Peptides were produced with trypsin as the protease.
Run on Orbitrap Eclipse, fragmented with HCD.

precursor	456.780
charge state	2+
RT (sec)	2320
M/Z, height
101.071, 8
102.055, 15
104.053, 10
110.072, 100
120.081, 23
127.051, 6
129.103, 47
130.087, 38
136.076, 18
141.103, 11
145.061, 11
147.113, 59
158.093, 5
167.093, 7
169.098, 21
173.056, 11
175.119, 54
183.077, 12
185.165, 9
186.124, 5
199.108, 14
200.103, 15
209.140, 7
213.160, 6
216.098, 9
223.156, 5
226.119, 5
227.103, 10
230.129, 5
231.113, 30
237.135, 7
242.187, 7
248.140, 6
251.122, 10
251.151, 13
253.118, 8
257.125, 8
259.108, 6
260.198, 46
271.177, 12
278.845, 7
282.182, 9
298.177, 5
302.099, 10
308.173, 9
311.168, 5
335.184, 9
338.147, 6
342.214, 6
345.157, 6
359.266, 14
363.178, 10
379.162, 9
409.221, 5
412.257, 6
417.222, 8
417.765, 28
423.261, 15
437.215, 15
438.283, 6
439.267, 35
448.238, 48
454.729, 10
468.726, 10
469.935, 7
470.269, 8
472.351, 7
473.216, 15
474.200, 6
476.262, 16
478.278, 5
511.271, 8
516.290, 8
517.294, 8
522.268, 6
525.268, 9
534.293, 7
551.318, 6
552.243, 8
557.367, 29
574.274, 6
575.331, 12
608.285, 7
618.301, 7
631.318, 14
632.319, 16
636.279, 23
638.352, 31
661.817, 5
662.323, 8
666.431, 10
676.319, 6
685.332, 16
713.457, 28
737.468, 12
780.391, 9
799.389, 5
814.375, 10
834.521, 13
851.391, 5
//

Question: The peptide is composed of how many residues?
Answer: Number of residues: 9.

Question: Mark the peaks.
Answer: 147.113 is y1 +K, 260.198 is y2 +L, 359.266 is y3 +V, 557.367 is y5 +PT, 713.457 is y7 +GV, 200.103 is b2 +AQ, 257.125 is b3 +G, 129.103 is y1-H2O, 130.087 is y1-NH3, 242.187 is y2-H2O, 412.257 is y8-H2O^2, 183.077 is b2-NH3, 101.071 is imm(Q)

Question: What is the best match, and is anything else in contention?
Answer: {"AQGVPTVLK": "99%"}
Probable co-eluting peptide: DGELHVAEHPAGHLVLK (4+, m/z 456.25): 173.056 is b2, 302.099 is b3, 472.351 is y4, 552.243 is b5, 666.431 is y6, 737.468 is y7, 834.521 is y8, 851.391 is b8